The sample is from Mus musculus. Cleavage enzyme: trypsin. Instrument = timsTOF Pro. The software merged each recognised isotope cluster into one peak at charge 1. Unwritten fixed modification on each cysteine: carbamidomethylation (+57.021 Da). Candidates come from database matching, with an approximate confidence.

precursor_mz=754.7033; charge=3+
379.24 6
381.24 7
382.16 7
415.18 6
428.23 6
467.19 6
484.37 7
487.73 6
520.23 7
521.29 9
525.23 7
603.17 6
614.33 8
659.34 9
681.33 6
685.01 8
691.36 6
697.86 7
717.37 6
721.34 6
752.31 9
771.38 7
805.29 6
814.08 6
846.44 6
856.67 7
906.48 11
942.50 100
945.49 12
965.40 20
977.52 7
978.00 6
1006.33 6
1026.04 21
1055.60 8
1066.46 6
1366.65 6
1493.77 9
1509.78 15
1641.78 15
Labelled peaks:
  942.50 y8
  965.40 b9
  906.48 y17^2+
  659.34 int(PVYDAI)
  1493.77 y14-NH3
  752.31 b7
  1055.60 y9
  697.86 y13-NH3^2+
  379.24 y3-H2O
Top candidate: FGMDMGIVNAGNLPVYDAIHK
Conf.: 90%
Intensity explained: 43%
Bond coverage: 5 of 20
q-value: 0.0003
Protein: Methionine synthase (Mtr, A6H5Y3)
Location: 593-613
Protein's organism: Mus musculus
Stretches of unproven order: F1-D4, M5-I7, V8-N9, A10-N12, P14-K21